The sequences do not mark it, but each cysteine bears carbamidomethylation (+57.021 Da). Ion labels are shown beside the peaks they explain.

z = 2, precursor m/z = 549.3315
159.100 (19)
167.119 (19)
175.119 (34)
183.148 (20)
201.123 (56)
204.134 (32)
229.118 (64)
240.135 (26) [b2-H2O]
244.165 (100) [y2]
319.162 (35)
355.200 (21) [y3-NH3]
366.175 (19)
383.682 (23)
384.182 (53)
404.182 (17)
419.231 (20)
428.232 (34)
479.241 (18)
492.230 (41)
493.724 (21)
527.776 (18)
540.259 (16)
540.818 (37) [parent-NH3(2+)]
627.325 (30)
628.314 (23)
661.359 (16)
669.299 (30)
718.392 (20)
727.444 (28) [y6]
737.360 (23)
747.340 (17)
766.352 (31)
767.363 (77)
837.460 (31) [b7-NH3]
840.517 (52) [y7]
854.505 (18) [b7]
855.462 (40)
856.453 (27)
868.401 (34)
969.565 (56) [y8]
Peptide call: KEIEIIQPK (confidence 0.99)
Modifications: none | Molecular formula: C50H88N12O15 | Theoretical neutral mass: 1096.6492 Da | Share of listed intensity explained: 28% | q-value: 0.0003 | Source protein: Type-4 uracil-DNA glycosylase (dplF, O67598) | Organism: Aquifex aeolicus | Measured neutral mass: 1096.648 Da | Order not fixed by the main ion series: E4-Q7, P8-K9

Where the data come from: Biological source: Aquifex aeolicus. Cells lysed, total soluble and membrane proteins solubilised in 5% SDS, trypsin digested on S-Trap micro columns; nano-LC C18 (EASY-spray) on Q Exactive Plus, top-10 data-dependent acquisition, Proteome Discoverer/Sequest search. Conditions of this sample: strain: VF5; material: cells; medium: SME mineral medium with thiosulfate under H2/CO2; time: late exponential phase; extract: total protein extract (5% SDS), S-Trap digestion. The digest was prepared with trypsin. Fragmentation | HCD.